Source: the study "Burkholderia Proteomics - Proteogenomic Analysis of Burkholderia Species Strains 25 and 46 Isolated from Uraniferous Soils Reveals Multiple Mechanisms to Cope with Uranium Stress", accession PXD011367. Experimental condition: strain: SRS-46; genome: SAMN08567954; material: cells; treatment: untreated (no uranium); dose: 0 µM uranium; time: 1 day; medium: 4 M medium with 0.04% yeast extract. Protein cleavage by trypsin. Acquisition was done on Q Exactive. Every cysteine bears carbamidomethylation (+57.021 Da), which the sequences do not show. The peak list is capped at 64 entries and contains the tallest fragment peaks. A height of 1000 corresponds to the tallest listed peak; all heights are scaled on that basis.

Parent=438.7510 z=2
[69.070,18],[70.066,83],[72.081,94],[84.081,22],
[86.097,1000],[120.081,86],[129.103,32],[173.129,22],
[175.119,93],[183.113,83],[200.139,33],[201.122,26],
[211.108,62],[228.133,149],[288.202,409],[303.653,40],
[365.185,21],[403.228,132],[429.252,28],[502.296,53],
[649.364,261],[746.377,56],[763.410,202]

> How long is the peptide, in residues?
A total of 7 residues.

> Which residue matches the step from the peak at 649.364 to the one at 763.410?
Subtraction gives 114.046, which matches the residue mass of asparagine (N) (114.043).

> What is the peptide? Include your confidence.
INFVDLR
Chance of being right: 0.99

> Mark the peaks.
ion	m/z
y1 +R	175.119
y2 +L	288.202
y3 +D	403.228
y4 +V	502.296
y5 +F	649.364
y6 +N	763.410
b2 +IN	228.133
y6-NH3	746.377
b2-NH3	211.108
a2	200.139
immonium V	72.081
immonium L/I	86.097
immonium F	120.081

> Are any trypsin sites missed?
None.

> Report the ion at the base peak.
At m/z 86.097: immonium L/I, corresponding to the immonium ion of leucine or isoleucine.

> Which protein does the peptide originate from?
FeS assembly protein IscX (iscX, A0AA89CEN4, Burkholderia cepacia), residues 25 to 31; the same sequence is also encoded elsewhere (other genes: 5).